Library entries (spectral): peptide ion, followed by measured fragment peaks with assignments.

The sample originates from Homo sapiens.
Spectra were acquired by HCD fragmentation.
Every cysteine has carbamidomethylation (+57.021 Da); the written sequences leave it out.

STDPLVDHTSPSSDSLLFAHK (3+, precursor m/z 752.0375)
<p m="161.092" h="16"/> "a2",
<p m="171.076" h="50"/> "b2-18",
<p m="175.119" h="9"/>,
<p m="181.097" h="15"/>,
<p m="183.149" h="12"/>,
<p m="187.072" h="12"/>,
<p m="189.086" h="13"/> "b2",
<p m="209.104" h="8"/>,
<p m="215.139" h="14"/>,
<p m="233.094" h="8"/>,
<p m="244.091" h="8"/>,
<p m="244.165" h="34"/>,
<p m="261.122" h="8"/>,
<p m="263.138" h="100"/>,
<p m="284.172" h="40"/> "y2",
<p m="286.104" h="53"/> "b3-18",
<p m="304.113" h="10"/> "b3",
<p m="324.101" h="44"/>,
<p m="325.103" h="46"/>,
<p m="326.098" h="58"/>,
<p m="326.169" h="8"/> "int DPL",
<p m="355.210" h="8"/> "y3",
<p m="384.153" h="9"/>,
<p m="387.154" h="12"/>,
<p m="396.153" h="30"/>,
<p m="426.200" h="36"/>,
<p m="427.206" h="42"/>,
<p m="461.200" h="10"/>,
<p m="488.171" h="7"/>,
<p m="489.165" h="9"/>,
<p m="502.272" h="32"/> "y4",
<p m="521.678" h="8"/>,
<p m="615.361" h="33"/> "y5",
<p m="645.338" h="15"/>,
<p m="651.332" h="28"/>,
<p m="673.674" h="9"/>,
<p m="676.294" h="9"/>,
<p m="681.301" h="13"/>,
<p m="681.788" h="9"/>,
<p m="689.320" h="12"/>,
<p m="689.689" h="8"/>,
<p m="732.383" h="10"/>,
<p m="764.385" h="11"/>,
<p m="815.471" h="28"/> "y7",
<p m="821.398" h="11"/> "y15(2+)",
<p m="870.930" h="13"/> "y16(2+)",
<p m="871.423" h="39"/>,
<p m="901.510" h="14"/>,
<p m="902.494" h="13"/>,
<p m="963.405" h="10"/>,
<p m="967.488" h="17"/> "y18-17(2+)",
<p m="976.004" h="68"/> "y18(2+)",
<p m="1017.537" h="13"/> "y9",
<p m="1025.011" h="14"/> "y19-17(2+)",
<p m="1034.012" h="27"/>,
<p m="1048.563" h="11"/>,
<p m="1049.543" h="10"/>,
<p m="1129.610" h="11"/>,
<p m="1201.616" h="27"/> "y11",
<p m="1288.626" h="11"/>,
<p m="1289.668" h="15"/>,
<p m="1559.069" h="10"/>,
<p m="1563.514" h="10"/>,
<p m="2097.051" h="12"/>
Reliability: near certain, 99%

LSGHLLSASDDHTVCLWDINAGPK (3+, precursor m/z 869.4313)
<p m="194.781" h="8"/>,
<p m="195.087" h="12"/> "int GH",
<p m="227.103" h="10"/>,
<p m="244.164" h="11"/> "y2",
<p m="251.149" h="14"/> "int HL",
<p m="282.120" h="14"/> "int SGH",
<p m="286.093" h="8"/>,
<p m="301.186" h="36"/> "y3",
<p m="308.171" h="10"/> "int GHL",
<p m="326.168" h="14"/>,
<p m="367.206" h="72"/> "a4",
<p m="372.224" h="12"/> "y4",
<p m="395.202" h="69"/> "b4",
<p m="446.893" h="11"/>,
<p m="457.264" h="35"/>,
<p m="480.291" h="38"/> "a5",
<p m="482.638" h="10"/>,
<p m="486.266" h="35"/> "y5",
<p m="508.289" h="80"/> "b5",
<p m="547.283" h="20"/>,
<p m="549.288" h="11"/>,
<p m="599.346" h="44"/> "y6",
<p m="606.917" h="9"/>,
<p m="617.794" h="11"/>,
<p m="618.298" h="11"/>,
<p m="621.369" h="62"/> "b6",
<p m="658.816" h="18"/> "b13-18(2+)",
<p m="659.303" h="10"/>,
<p m="667.819" h="28"/> "b13(2+)",
<p m="668.324" h="30"/> "b13(2+) M+1",
<p m="708.848" h="14"/>,
<p m="714.380" h="30"/> "y7",
<p m="717.349" h="15"/> "b14(2+)",
<p m="751.871" h="13"/>,
<p m="788.853" h="10"/>,
<p m="797.373" h="14"/> "b15(2+)",
<p m="803.053" h="12"/>,
<p m="814.384" h="15"/>,
<p m="823.425" h="33"/>,
<p m="826.062" h="12"/>,
<p m="831.087" h="11"/>,
<p m="858.087" h="14"/>,
<p m="858.438" h="11"/>,
<p m="863.412" h="17"/> "precursor-18(3+)",
<p m="863.741" h="67"/> "precursor-17(3+)",
<p m="864.425" h="38"/>,
<p m="900.450" h="60"/> "y8",
<p m="949.951" h="12"/> "y17(2+)",
<p m="961.972" h="13"/>,
<p m="984.456" h="15"/> "y18-18(2+)",
<p m="993.450" h="53"/> "y18(2+)",
<p m="1013.542" h="52"/> "y9",
<p m="1041.495" h="34"/> "y19-17(2+)",
<p m="1050.002" h="61"/> "y19(2+)",
<p m="1050.504" h="100"/> "y19(2+) M+1",
<p m="1050.988" h="60"/>,
<p m="1097.528" h="35"/> "y20-18(2+)",
<p m="1106.532" h="19"/> "y20(2+)",
<p m="1107.043" h="56"/>,
<p m="1173.570" h="98"/> "y10",
<p m="1272.643" h="56"/> "y11",
<p m="1373.681" h="45"/> "y12",
<p m="1706.792" h="14"/> "b16",
<p m="1951.571" h="13"/>
Reliability: near certain, 99%

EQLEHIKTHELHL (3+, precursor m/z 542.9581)
<p m="102.055" h="34"/> "a1",
<p m="110.071" h="100"/> "H immonium",
<p m="120.081" h="21"/>,
<p m="129.066" h="33"/>,
<p m="129.102" h="28"/>,
<p m="132.101" h="9"/> "y1",
<p m="136.075" h="7"/>,
<p m="136.718" h="7"/>,
<p m="147.076" h="21"/>,
<p m="147.113" h="7"/>,
<p m="173.129" h="7"/>,
<p m="175.118" h="8"/>,
<p m="187.144" h="10"/>,
<p m="195.074" h="7"/>,
<p m="212.103" h="12"/>,
<p m="223.154" h="17"/>,
<p m="234.986" h="6"/>,
<p m="240.097" h="36"/> "b2-18",
<p m="251.149" h="19"/> "y2-18",
<p m="258.107" h="24"/> "b2",
<p m="267.105" h="10"/>,
<p m="269.161" h="44"/> "y2",
<p m="324.677" h="8"/> "y5(2+)",
<p m="353.183" h="11"/> "b3-18",
<p m="375.198" h="8"/> "y6(2+)",
<p m="376.547" h="8"/>,
<p m="380.192" h="29"/> "int LEH",
<p m="382.247" h="13"/> "y3",
<p m="439.244" h="11"/> "y7(2+)",
<p m="440.557" h="7"/>,
<p m="457.255" h="7"/> "y11(3+)",
<p m="482.835" h="18"/>,
<p m="483.921" h="18"/>,
<p m="493.257" h="8"/>,
<p m="494.271" h="17"/>,
<p m="495.793" h="15"/> "y8(2+)",
<p m="507.781" h="8"/>,
<p m="531.282" h="23"/>,
<p m="536.953" h="41"/> "precursor-18(3+)",
<p m="563.293" h="12"/>,
<p m="564.319" h="43"/> "y9(2+)",
<p m="602.273" h="7"/>,
<p m="605.844" h="12"/>,
<p m="614.312" h="12"/> "b10-18(2+)",
<p m="619.280" h="7"/> "b5-18",
<p m="619.835" h="23"/> "y10-18(2+)",
<p m="628.839" h="32"/> "y10(2+)",
<p m="648.340" h="14"/> "y5",
<p m="662.327" h="8"/>,
<p m="670.848" h="10"/> "b11-18(2+)",
<p m="671.350" h="17"/> "b11-17(2+)",
<p m="685.380" h="42"/> "y11(2+)",
<p m="717.359" h="7"/>,
<p m="725.374" h="8"/>,
<p m="739.373" h="13"/> "b12-18(2+)",
<p m="740.908" h="11"/> "y12-17(2+)",
<p m="748.390" h="9"/> "b12(2+)",
<p m="749.394" h="22"/> "y6",
<p m="859.483" h="12"/> "y7-18",
<p m="877.486" h="21"/> "y7",
<p m="901.374" h="6"/>,
<p m="963.125" h="6"/>,
<p m="990.571" h="8"/> "y8",
<p m="1218.711" h="8"/>
Reliability: near certain, 99%

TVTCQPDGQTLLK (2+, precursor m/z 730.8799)
<p m="101.072" h="17"/> "Q immonium",
<p m="119.082" h="11"/>,
<p m="129.102" h="7"/> "y1-18",
<p m="130.087" h="4"/> "y1-17",
<p m="133.044" h="4"/> "C(cam) immonium",
<p m="147.113" h="12"/> "y1",
<p m="173.129" h="55"/> "a2",
<p m="178.067" h="4"/>,
<p m="201.124" h="34"/> "b2",
<p m="204.135" h="3"/>,
<p m="218.150" h="2"/>,
<p m="225.099" h="3"/>,
<p m="227.050" h="4"/>,
<p m="234.091" h="6"/> "int TC-28",
<p m="242.151" h="2"/>,
<p m="244.076" h="3"/> "int TC-18",
<p m="253.093" h="16"/>,
<p m="260.198" h="8"/> "y2",
<p m="262.086" h="27"/> "int TC",
<p m="279.112" h="6"/>,
<p m="284.161" h="4"/> "b3-18",
<p m="289.097" h="11"/> "int CQ",
<p m="295.141" h="2"/>,
<p m="299.136" h="5"/>,
<p m="302.172" h="11"/> "b3",
<p m="373.283" h="3"/> "y3",
<p m="390.145" h="17"/> "int TCQ",
<p m="398.166" h="3"/> "int QPDG",
<p m="404.215" h="3"/>,
<p m="405.210" h="4"/>,
<p m="444.192" h="4"/> "b4-18",
<p m="462.203" h="3"/> "b4",
<p m="473.184" h="2"/>,
<p m="474.332" h="5"/> "y4",
<p m="479.229" h="4"/>,
<p m="491.275" h="5"/> "y9-18(2+)",
<p m="504.277" h="3"/>,
<p m="525.205" h="2"/>,
<p m="571.780" h="3"/> "y10-17(2+)",
<p m="572.247" h="4"/> "b5-18",
<p m="580.296" h="5"/> "y10(2+)",
<p m="590.260" h="3"/> "b5",
<p m="606.816" h="2"/>,
<p m="612.299" h="4"/> "int PDGQTL",
<p m="615.820" h="11"/>,
<p m="622.300" h="3"/> "y11-17(2+)",
<p m="630.818" h="6"/> "y11(2+)",
<p m="659.411" h="10"/> "y6",
<p m="713.346" h="3"/>,
<p m="721.860" h="9"/>,
<p m="725.382" h="3"/>,
<p m="774.439" h="4"/> "y7",
<p m="837.443" h="2"/>,
<p m="853.467" h="3"/>,
<p m="871.490" h="100"/> "y8",
<p m="918.494" h="6"/>,
<p m="981.543" h="4"/> "y9-18",
<p m="982.526" h="16"/> "y9-17",
<p m="983.509" h="3"/>,
<p m="999.545" h="11"/> "y9",
<p m="1133.568" h="3"/>,
<p m="1159.580" h="10"/> "y10",
<p m="1208.621" h="5"/>,
<p m="1260.632" h="23"/> "y11"
Reliability: near certain, 99%

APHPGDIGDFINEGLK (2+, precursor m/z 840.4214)
<p m="110.071" h="43"/> "H immonium",
<p m="129.102" h="5"/> "y1-18",
<p m="147.112" h="9"/> "y1",
<p m="153.334" h="5"/>,
<p m="217.082" h="7"/>,
<p m="235.118" h="32"/> "int PH",
<p m="260.195" h="8"/> "y2",
<p m="286.102" h="15"/>,
<p m="288.144" h="27"/> "b3-18",
<p m="304.113" h="11"/>,
<p m="306.155" h="83"/> "b3",
<p m="317.218" h="12"/> "y3",
<p m="376.260" h="6"/>,
<p m="387.185" h="6"/>,
<p m="508.539" h="8"/>,
<p m="639.302" h="45"/>,
<p m="639.797" h="46"/>,
<p m="687.844" h="39"/> "y13(2+)",
<p m="705.260" h="8"/>,
<p m="747.371" h="77"/> "y14-18(2+)",
<p m="756.377" h="86"/> "y14(2+)",
<p m="782.481" h="9"/>,
<p m="820.456" h="11"/> "y7",
<p m="909.567" h="9"/>,
<p m="992.505" h="11"/> "y9",
<p m="1105.580" h="11"/> "y10",
<p m="1180.544" h="13"/>,
<p m="1277.630" h="59"/> "y12",
<p m="1278.610" h="14"/>,
<p m="1374.683" h="100"/> "y13"
Reliability: near certain, 99%